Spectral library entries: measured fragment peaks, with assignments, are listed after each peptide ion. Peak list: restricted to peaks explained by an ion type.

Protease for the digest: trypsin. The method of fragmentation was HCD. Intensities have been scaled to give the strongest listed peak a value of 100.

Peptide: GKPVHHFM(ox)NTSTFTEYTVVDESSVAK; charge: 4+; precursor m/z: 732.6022
mz=186.123, rel=14, id=b2
mz=201.123, rel=9, id=y2-NH3
mz=215.102, rel=4, id=int VD
mz=218.149, rel=17, id=y2
mz=231.097, rel=8, id=int TE
mz=237.122, rel=4, id=int YT-CO
mz=245.076, rel=9, id=int DE
mz=247.106, rel=9, id=int YT-H2O
mz=265.117, rel=6, id=int YT
mz=317.218, rel=6, id=y3
mz=404.249, rel=9, id=y4
mz=467.247, rel=7, id=y9++
mz=491.280, rel=9, id=y5
mz=517.771, rel=6, id=y10++
mz=519.302, rel=4, id=b5
mz=577.602, rel=6, id=b15+++
mz=617.794, rel=5, id=b11-H2O++
mz=620.323, rel=18, id=y6
mz=626.797, rel=5, id=b11++
mz=665.638, rel=20, id=b17+++
mz=665.972, rel=28, id=b17+++ iso1
mz=668.313, rel=9, id=b12-H2O++
mz=677.322, rel=7, id=b12++
mz=677.821, rel=7, id=b12++ iso1
mz=698.659, rel=9, id=b18+++
mz=728.098, rel=20, id=parent-H2O++++
mz=728.348, rel=33, id=parent-NH3++++
mz=735.350, rel=66, id=y7
mz=741.848, rel=7, id=b13-H2O++
mz=750.852, rel=9, id=b13++
mz=792.372, rel=15, id=b14-H2O++
mz=801.380, rel=12, id=b14++
mz=816.408, rel=5, id=y8-H2O
mz=834.417, rel=100, id=y8
mz=856.891, rel=11, id=b15-H2O++
mz=865.899, rel=41, id=b15++
mz=866.400, rel=52, id=b15++ iso1
mz=933.488, rel=32, id=y9
mz=947.431, rel=19, id=b16++
mz=988.950, rel=28, id=b17-H2O++
mz=997.955, rel=17, id=b17++
mz=1034.532, rel=20, id=y10
mz=1047.483, rel=9, id=b18++
mz=1047.989, rel=12, id=b18++ iso1
mz=1197.599, rel=6, id=y11
Confidence: 99%

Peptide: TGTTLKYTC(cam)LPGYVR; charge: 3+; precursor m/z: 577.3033
mz=159.076, rel=9, id=b2
mz=175.119, rel=13, id=y1
mz=242.113, rel=3, id=b3-H2O
mz=257.160, rel=3, id=y2-NH3
mz=260.124, rel=2, id=b3
mz=296.166, rel=31, id=y5++
mz=318.144, rel=6, id=int PGY
mz=343.161, rel=3, id=b4-H2O
mz=474.256, rel=3, id=b5
mz=494.271, rel=16, id=y4
mz=504.743, rel=6, id=b9-H2O++
mz=513.748, rel=3, id=b9++
mz=561.286, rel=3, id=b10-H2O++
mz=570.289, rel=3, id=b10++
mz=571.297, rel=11, id=parent-H2O+++
mz=574.299, rel=5, id=y5-NH3
mz=591.323, rel=100, id=y5
mz=628.828, rel=4, id=y10++
mz=704.408, rel=6, id=y6
mz=735.890, rel=3, id=y12++
mz=786.418, rel=3, id=y13++
mz=786.917, rel=4, id=y13++ iso1
mz=814.927, rel=4, id=y14++
mz=864.439, rel=5, id=y7
mz=866.456, rel=4, id=b8
mz=965.487, rel=4, id=y8
mz=1008.483, rel=3, id=b9-H2O
mz=1026.488, rel=11, id=b9
mz=1128.548, rel=4, id=y9
mz=1139.575, rel=5, id=b10
Confidence: 99%